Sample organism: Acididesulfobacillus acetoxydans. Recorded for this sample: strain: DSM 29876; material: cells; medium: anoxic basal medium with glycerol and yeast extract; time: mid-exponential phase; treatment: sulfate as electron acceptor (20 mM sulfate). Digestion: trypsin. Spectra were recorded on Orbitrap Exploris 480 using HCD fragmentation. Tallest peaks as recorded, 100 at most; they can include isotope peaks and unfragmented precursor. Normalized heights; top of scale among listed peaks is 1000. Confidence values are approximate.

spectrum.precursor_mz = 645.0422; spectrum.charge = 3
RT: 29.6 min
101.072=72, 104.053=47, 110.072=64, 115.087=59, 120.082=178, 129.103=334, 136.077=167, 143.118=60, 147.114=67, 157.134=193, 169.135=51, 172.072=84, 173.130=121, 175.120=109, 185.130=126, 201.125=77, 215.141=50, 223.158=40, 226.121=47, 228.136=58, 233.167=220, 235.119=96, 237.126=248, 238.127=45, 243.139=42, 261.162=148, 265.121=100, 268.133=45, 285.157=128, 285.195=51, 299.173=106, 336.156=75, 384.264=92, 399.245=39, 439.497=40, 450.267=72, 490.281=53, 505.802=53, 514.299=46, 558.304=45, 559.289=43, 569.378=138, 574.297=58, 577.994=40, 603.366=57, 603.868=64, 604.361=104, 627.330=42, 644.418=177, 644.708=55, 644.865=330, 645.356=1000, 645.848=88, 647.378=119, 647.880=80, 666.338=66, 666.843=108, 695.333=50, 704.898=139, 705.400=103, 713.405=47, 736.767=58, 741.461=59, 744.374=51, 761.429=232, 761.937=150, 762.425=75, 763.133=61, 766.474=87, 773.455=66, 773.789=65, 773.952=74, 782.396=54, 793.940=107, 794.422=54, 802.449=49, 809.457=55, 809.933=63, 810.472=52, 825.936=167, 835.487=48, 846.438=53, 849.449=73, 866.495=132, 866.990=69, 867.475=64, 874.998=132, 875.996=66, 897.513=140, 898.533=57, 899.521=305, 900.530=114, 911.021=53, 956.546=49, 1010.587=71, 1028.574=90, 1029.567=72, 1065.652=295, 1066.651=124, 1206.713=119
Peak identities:
- 175.120: y1
- 766.474: y7
- 897.513: y8
- 1010.587: y9
- 505.802: y9 2+
- 1206.713: y11
- 603.868: y11 2+
- 647.378: y12 2+
- 704.898: y13 2+
- 761.429: y14 2+
- 874.998: y17 2+
- 185.130: b2
- 299.173: b4
- 809.457: y15-NH3 2+
- 866.495: y17-NH3 2+
- 157.134: a2
- 228.136: internal GGI
- 104.053: imm(M)
- 110.072: imm(H)
- 647.880: y12 2+ 13C
- 705.400: y13 2+ 13C
- 761.937: y14 2+ 13C
- 866.990: y17-NH3 2+ 13C
Best candidate: LAGGIIDSPVLMAAKAHLR - very high
Theoretical neutral mass: 1932.0979 Da | Explained intensity: 24% | Backbone bonds with an ion: 10 of 18 | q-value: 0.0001 | Protein: Dipicolinic acid synthetase, subunit B (DEACI_0974, A0A8S0VY25) | Protein positions: 101-119 | Observed mass: 1932.105 Da